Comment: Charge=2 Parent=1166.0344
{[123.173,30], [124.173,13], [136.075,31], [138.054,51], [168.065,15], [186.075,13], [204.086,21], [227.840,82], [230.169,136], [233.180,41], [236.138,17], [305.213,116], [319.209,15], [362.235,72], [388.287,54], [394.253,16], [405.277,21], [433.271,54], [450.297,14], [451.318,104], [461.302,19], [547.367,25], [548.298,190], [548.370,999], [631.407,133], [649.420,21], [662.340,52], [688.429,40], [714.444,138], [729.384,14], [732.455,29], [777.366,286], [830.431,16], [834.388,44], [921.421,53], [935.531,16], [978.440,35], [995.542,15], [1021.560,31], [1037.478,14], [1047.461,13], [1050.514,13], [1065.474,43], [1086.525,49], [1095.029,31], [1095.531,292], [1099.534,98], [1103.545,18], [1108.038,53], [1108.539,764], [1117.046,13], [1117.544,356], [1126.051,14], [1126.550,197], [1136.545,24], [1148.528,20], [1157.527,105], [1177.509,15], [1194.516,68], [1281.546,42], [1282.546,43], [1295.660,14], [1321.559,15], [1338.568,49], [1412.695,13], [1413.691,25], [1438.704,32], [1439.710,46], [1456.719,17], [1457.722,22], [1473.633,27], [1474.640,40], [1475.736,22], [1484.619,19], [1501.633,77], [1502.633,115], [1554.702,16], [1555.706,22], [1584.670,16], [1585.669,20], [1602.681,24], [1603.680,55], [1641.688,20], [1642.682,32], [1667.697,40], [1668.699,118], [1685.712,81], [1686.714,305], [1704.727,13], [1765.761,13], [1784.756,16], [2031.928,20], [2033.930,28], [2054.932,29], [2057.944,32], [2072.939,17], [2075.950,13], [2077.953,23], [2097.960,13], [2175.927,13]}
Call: (tmtpro)-GADNDGSGSESGYTT(ph)PK(tmtpro)
Match confidence: 0.99
Calculated monoisotopic mass: 2330.0561 Da
Intensity explained: 46%
Backbone bonds with an ion: 16 of 16
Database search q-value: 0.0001
Order taken from the database: none
What each peak is: 548.37 y2, 777.37 b5, 548.30 b3, 631.41 y3-H3PO4, 305.21 tag ion, 1502.63 b13 isotope, 1157.53 precursor-NH3++, 451.32 y1, 1685.71 b15-H3PO4, 1501.63 b13, 362.24 b1, 1194.52 b10, 433.27 b2, 921.42 b7, 662.34 b4, 1338.57 b12, 834.39 b6, 1282.55 b11 isotope, 1065.47 b9, 1281.55 b11, 1474.64 a13 isotope, 978.44 b8, 136.08 imm Y, 732.46 y4-H3PO4, 1473.63 a13, 1602.68 b14, 1555.71 y12 isotope, 1457.72 y12-H3PO4 isotope, 405.28 a2, 1585.67 b14-H2O isotope, 1456.72 y12-H3PO4, 830.43 y4, 1584.67 b14-H2O, 1554.70 y12, 729.38 y3, 1037.48 a9, 1047.46 b9-H2O, 1765.76 y14-H2O, 1117.05 precursor-H3PO4++, 1050.51 y6

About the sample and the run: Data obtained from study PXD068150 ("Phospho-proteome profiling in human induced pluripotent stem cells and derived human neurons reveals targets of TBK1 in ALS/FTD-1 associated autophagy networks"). The material is from Homo sapiens. Conditions of this sample: method: TMTpro 18-plex, Orbitrap HCD MS2. Proteolytic enzyme: trypsin. Which fragmentation method? HCD.